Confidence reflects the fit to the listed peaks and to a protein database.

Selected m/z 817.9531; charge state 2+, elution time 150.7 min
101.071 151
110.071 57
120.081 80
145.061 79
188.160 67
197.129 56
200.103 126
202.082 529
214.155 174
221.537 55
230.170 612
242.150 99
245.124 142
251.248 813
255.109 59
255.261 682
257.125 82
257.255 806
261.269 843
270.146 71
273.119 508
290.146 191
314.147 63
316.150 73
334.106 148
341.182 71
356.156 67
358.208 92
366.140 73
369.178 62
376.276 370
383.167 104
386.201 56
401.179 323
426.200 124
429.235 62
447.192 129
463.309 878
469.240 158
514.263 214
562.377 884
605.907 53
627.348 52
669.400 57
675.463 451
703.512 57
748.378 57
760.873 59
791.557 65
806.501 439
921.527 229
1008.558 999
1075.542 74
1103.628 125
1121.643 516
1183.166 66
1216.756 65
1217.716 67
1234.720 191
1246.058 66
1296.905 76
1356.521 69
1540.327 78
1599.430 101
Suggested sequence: SGGAQLLSDMIVSK(+229.16), probability 0.99
Mods: a TMT 6/10/11-plex tag on K14
Chemical formula: C67[13C]4H124N17[15N]O23S
Monoisotopic mass: 1633.8912 Da
Error: +0.3 ppm
Bonds covered: 12 of 13
Neutral mass: 1633.892 Da
Residues the ladder does not order: S1-G2
What each peak is:
* 1008.558 = y7
* 562.377 = y3
* 463.309 = y2
* 230.170 = tag ion
* 202.082 = b3
* 1121.643 = y8
* 273.119 = b4
* 675.463 = y4
* 806.501 = y5
* 376.276 = y1
* 401.179 = b5
* 921.527 = y6
* 514.263 = b6
* 1234.720 = y9
* 214.155 = internal QL-CO
* 101.071 = Q immonium
* 334.106 = internal SDM
* 245.124 = a4
* 447.192 = internal LSDM
* 200.103 = internal AQ
* 1103.628 = y8-H2O
* 383.167 = b5-H2O
* 242.150 = internal QL
* 257.125 = internal GAQ
* 145.061 = b2
* 316.150 = internal LSD
* 314.147 = internal GGAQ
* 429.235 = internal LLSD
* 255.109 = b4-H2O
* 627.348 = b7

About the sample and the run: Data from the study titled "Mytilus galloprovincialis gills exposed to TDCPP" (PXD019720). Sample origin: Mytilus galloprovincialis. Experimental condition: run type: fraction series; material: gills; mixed conditions: control, solvent control (acetone) and TDCPP 10 µg/L at 7 and 28 days; extract: high pH reversed-phase peptide fraction; fraction: fraction 4. Peptides were produced with trypsin as the protease. The instrument was LTQ Orbitrap Elite.